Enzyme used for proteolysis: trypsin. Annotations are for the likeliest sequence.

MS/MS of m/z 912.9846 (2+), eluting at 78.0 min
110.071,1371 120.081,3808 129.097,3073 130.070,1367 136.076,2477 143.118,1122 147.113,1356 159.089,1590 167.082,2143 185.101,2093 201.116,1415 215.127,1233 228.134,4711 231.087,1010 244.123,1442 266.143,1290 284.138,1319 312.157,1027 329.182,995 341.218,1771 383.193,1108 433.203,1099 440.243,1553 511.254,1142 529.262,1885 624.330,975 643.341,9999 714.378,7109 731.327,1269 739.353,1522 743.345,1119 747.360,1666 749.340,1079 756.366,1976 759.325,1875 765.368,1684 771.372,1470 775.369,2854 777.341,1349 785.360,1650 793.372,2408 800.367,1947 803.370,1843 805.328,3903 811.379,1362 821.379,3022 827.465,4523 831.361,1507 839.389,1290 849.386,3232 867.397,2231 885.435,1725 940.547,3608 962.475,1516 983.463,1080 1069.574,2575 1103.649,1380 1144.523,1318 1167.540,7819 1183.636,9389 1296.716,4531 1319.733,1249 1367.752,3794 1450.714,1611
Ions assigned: y3 433.20 | y5 643.34 | y6 714.38 | y7 827.47 | y8 940.55 | y10 1183.64 | y11 1296.72 | y12 1367.75 | b3 228.13 | b4 329.18 | b6 529.26 | b9 885.44 | b6-18 511.25 | b7-18 624.33
Top candidate: AGVTEAINELLAPIREE [99%]
PTMs: none; Theoretical neutral mass: 1823.9629 Da; Precursor mass error: -4.5 ppm; Intensity explained: 37%; Bond coverage: 10 of 16; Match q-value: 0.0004; Precursor neutral mass: 1823.955 Da